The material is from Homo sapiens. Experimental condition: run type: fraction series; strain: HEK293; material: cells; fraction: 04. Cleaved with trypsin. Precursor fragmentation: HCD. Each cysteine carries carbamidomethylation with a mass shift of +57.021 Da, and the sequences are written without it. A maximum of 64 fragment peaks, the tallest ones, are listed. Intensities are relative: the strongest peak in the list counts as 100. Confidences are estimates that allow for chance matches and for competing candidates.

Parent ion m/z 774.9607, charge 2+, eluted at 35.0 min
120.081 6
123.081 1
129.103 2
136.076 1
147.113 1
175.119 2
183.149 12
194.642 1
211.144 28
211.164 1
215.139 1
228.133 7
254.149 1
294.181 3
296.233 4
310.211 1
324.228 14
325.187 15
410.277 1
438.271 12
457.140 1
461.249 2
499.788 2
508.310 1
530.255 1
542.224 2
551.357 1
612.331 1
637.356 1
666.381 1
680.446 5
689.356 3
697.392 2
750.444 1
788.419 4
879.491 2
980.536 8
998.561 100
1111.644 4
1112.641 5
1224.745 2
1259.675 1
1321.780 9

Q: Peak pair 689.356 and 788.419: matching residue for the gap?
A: The distance between the peaks is 99.063, which fits the residue mass of valine (V), 99.068.

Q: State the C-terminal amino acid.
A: It is arginine (R).

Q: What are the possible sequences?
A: (carb)-ALPLIPIVVEQTGR
P(correct): 0.99

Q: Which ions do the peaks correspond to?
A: 175.119 [y1], 461.249 [y4], 689.356 [y6], 788.419 [y7], 998.561 [y9], 499.788 [y9++], 1111.644 [y10], 1321.780 [y12], 228.133 [b2], 325.187 [b3], 438.271 [b4], 551.357 [b5], 410.277 [a4], 183.149 [int(LP-CO)], 211.144 [int(LP)], 310.211 [int(PIV)], 324.228 [int(LPL)], 666.381 [int(PIVVEQ)], 1112.641 [y10 isotope]

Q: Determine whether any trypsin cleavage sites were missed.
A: Missed cleavages: none.

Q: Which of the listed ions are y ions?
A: y1, y4, y6, y7, y9, y10 and y12.

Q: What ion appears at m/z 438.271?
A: m/z 438.271 represents b4, namely the first 4 residues (ALPL), charge 1+.